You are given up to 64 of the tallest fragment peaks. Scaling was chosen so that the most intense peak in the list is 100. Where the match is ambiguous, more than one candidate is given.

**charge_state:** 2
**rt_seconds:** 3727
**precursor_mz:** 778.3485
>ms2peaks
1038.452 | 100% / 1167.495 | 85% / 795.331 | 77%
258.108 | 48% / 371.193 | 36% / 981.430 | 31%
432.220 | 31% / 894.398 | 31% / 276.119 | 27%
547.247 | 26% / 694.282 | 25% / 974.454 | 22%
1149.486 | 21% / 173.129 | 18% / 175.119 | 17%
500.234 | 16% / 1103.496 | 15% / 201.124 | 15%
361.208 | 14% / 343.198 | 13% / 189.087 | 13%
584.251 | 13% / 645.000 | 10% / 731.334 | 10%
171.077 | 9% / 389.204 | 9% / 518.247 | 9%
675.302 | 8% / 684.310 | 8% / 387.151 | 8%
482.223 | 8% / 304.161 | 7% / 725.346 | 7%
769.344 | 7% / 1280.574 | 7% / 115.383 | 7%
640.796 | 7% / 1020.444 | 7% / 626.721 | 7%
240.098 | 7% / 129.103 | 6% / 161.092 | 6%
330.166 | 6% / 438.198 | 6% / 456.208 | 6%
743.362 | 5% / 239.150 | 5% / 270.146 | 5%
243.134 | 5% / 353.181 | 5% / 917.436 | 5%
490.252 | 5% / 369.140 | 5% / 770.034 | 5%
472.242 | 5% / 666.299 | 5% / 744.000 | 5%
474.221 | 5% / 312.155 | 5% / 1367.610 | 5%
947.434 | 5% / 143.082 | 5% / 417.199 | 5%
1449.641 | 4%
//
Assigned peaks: a2+ at 161.092, b2-H2O+ at 171.077, int SI-CO at 173.129, y1+ at 175.119, b2+ at 189.087, int SI at 201.124, int IE at 243.134, b3-H2O+ at 258.108, b3+ at 276.119, y2+ at 304.161, int SIE-H2O at 312.155, int SIE at 330.166, a4+ at 361.208, b4-H2O+ at 371.193, b4+ at 389.204, int SSIE at 417.199, y4+ at 432.220, a5+ at 490.252, b5-H2O+ at 500.234, b5+ at 518.247, y5+ at 547.247, y11++ at 584.251, y12++ at 640.796, y13-H2O++ at 675.302, y13++ at 684.310, y6+ at 694.282, y7-CH4SO+ at 731.334, b8-H2O+ at 743.362, parent-H2O++ at 769.344, y7+ at 795.331, y8+ at 894.398, y9-CH4SO+ at 917.436, y10-CH4SO+ at 974.454, y9+ at 981.430, y10-H2O+ at 1020.444, y10+ at 1038.452, y11-CH4SO+ at 1103.496, y11-H2O+ at 1149.486, y11+ at 1167.495, y12+ at 1280.574, y13+ at 1367.610
Best hit: TSSIEGSVTM[+15.9949]N[+0.9840]GAER
Reliability: 99%
Not ruled out: none
Formula: C60H102N18O28S; Calculated mass: 1554.6832 Da; Matched intensity: 85%; Observed mass: 1554.682 Da

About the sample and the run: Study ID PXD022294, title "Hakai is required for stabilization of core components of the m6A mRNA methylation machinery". The sample was prepared from Drosophila melanogaster. Conditions of this sample: strain: S2R+; material: cells; genotype: control knockdown (lacZ dsRNA). The protein sample was treated with trypsin for digestion. Recorded with HCD fragmentation (instrument: Q Exactive Plus).